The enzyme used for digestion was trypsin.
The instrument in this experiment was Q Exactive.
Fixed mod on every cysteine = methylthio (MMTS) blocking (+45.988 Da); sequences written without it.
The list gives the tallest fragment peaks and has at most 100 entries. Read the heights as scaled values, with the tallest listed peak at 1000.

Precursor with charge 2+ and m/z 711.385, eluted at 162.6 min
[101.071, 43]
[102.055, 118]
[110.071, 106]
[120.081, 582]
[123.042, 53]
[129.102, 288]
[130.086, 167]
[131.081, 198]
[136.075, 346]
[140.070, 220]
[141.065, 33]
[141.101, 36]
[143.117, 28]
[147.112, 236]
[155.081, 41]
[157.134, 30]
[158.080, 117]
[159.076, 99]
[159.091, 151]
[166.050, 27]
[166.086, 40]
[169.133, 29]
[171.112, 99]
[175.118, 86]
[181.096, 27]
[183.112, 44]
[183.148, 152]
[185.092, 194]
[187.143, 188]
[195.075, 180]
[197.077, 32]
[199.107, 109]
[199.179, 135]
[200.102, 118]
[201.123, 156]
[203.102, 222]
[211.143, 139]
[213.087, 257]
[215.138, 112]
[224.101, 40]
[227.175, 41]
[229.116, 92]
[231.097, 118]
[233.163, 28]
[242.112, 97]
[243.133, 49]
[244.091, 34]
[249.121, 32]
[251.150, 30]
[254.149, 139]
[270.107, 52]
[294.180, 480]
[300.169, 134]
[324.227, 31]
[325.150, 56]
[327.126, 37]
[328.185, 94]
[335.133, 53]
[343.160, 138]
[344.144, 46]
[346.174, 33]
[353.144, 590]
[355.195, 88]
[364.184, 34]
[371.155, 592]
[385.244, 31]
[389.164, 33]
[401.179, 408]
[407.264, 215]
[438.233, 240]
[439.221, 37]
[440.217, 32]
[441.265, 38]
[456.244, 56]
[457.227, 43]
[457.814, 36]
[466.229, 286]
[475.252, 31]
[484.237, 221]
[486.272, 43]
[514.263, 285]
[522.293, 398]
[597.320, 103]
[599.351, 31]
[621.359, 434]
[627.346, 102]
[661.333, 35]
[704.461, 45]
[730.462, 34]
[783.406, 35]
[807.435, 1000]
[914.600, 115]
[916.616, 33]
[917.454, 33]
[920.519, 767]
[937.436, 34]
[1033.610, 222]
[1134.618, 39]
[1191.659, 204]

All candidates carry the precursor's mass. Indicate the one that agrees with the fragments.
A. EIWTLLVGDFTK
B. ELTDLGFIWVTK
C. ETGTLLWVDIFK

C; ETGTLLWVDIFK. The matched b and y ions number 2 for A, 2 for B and 11 for C.

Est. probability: 99%
Ions assigned: 102.055 (a1), 120.081 (immonium F), 129.102 (y1-H2O), 130.086 (y1-NH3), 131.081 (TG-CO internal), 141.065 (TG-H2O internal), 147.112 (y1), 159.076 (TG internal), 159.091 (immonium W), 187.143 (TL-CO internal), 199.179 (LL-CO internal), 201.123 (DI-CO internal), 203.102 (a2), 213.087 (b2-H2O), 215.138 (TL internal), 227.175 (LL internal), 229.116 (DI internal), 231.097 (b2), 270.107 (b3-H2O), 294.180 (y2), 300.169 (LW internal), 328.185 (VDI internal), 371.155 (b4-H2O), 385.244 (GTLL internal), 389.164 (b4), 401.179 (WVD internal), 407.264 (y3), 475.252 (VDIF internal), 484.237 (b5-H2O), 514.263 (LWVD internal), 522.293 (y4), 597.320 (b6-H2O), 621.359 (y5), 783.406 (b7-H2O), 807.435 (y6), 920.519 (y7), 1033.610 (y8), 1191.659 (y10)